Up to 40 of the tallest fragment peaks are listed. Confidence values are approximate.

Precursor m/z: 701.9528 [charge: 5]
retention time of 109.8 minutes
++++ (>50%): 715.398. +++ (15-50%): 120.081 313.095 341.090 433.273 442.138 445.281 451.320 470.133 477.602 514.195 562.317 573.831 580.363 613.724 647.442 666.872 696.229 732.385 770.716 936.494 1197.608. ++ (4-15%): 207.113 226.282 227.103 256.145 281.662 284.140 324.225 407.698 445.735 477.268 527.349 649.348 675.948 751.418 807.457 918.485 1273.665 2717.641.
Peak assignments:
- 445.281: y5^2
- 573.831: y8^2 +AAD
- 666.872: y9^2 +W
- 715.398: y10^2 +P
- 477.268: y10^3
- 807.457: y12^2 +LA
- 433.273: b1 +[TMTpro]-Q
- 562.317: b2 +E
- 649.348: b3 +S
- 936.494: b6 +TVS
- 1197.608: b8 +FN
- 732.385: b4-H2O
- 918.485: b6-H2O
- 227.103: internal EP
- 256.145: internal PW-CO
- 284.140: internal PW
- 313.095: internal PY[Phospho]-CO
- 341.090: internal PY[Phospho]
- 470.133: internal PY[Phospho]E
- 696.229: internal PY[Phospho]EPE
- 120.081: immonium F
- 477.602: y10^3+i
What it could be:
#1 [TMTpro]-QESTVSFNPY[Phospho]EPELAPWAADK[TMTpro]GPQR (0.90)
PTMs: a TMTpro tag on the N-terminus, phosphorylation on Y10 and a TMTpro tag on K21
Chemical formula: C142[13C]14H236N35[15N]4O50P
Theoretical neutral mass: 3504.7212 Da
Organism: Homo sapiens
Precursor neutral mass: 3504.728 Da
Residues whose order the peaks leave open: T4-S6, F7-N8, P9-E13, L14-A15, A18-D20, K21-R25

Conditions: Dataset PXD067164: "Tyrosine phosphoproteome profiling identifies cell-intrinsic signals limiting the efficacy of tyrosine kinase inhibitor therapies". The sample was obtained from Homo sapiens. Tyrosine phosphoproteome profiling of tyrosine kinase-driven non-small cell lung cancer cell lines that are tolerant or sensitive to genotype-matched kinase inhibitors (MET, ALK, EGFR), comparing basal and inhibitor-treated phosphotyrosine signaling. Each run is one TMTpro multiplex combining several cell lines and treatment conditions for one driver kinase. The protease here was trypsin. Recorded with HCD fragmentation (instrument: Orbitrap Exploris 480).